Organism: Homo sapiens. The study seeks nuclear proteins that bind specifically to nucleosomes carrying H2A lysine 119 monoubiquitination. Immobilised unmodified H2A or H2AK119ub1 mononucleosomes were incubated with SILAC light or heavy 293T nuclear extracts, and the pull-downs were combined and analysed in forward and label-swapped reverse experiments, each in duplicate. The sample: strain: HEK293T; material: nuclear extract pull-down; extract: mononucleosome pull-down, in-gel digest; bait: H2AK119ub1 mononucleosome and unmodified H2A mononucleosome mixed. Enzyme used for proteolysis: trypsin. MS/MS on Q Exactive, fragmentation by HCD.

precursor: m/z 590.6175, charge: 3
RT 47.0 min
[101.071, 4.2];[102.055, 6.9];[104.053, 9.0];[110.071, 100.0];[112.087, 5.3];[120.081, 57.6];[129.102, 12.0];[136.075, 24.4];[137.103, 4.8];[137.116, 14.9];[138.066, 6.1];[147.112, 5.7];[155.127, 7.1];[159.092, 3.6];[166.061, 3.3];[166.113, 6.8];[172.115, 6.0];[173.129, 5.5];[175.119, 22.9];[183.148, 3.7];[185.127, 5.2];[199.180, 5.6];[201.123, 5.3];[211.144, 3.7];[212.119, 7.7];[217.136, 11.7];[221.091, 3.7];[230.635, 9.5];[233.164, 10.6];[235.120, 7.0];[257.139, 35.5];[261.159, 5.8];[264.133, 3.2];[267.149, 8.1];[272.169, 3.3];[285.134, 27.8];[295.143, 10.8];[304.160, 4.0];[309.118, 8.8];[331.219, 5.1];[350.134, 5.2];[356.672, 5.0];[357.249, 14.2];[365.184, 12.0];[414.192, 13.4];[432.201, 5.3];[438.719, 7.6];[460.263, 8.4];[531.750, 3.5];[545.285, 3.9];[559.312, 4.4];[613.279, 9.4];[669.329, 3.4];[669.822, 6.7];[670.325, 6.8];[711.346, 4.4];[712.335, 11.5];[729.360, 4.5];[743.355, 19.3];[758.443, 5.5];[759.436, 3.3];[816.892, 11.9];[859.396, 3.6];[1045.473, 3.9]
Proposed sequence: HFFLYGEFPGDERR
Conf.: 0.99
Modifications: none | Molecular formula: C83H112N22O22 | Monoisotopic mass: 1768.8322 Da | Matched intensity: 73% | From protein: DNA repair protein XRCC1 (XRCC1, P18887) | Protein's organism: Homo sapiens | Stretches of unproven order: G6-E7, P9-D11
Peak labels: 102.055 E immonium | 110.071 H immonium | 112.087 R-NH3 immonium | 120.081 F immonium | 136.075 Y immonium | 166.113 y2++ | 175.119 y1 | 221.091 int(YG) | 230.635 y3++ | 233.164 int(FL-CO) | 257.139 a2 | 261.159 int(FL) | 267.149 int(FF-CO) | 285.134 b2 | 295.143 int(FF) | 331.219 y2 | 350.134 int(YGE) | 356.672 y6-NH3++ | 365.184 y6++ | 414.192 b3-H2O | 432.201 b3 | 438.719 y7++ | 460.263 y3 | 531.750 y9++ | 545.285 b4 | 613.279 y10++ | 669.822 y11++ | 670.325 y11++ isotope | 711.346 y6-H2O | 712.335 y6-NH3 | 729.360 y6 | 743.355 y12++ | 816.892 y13++ | 859.396 y7-NH3 | 1045.473 y9-NH3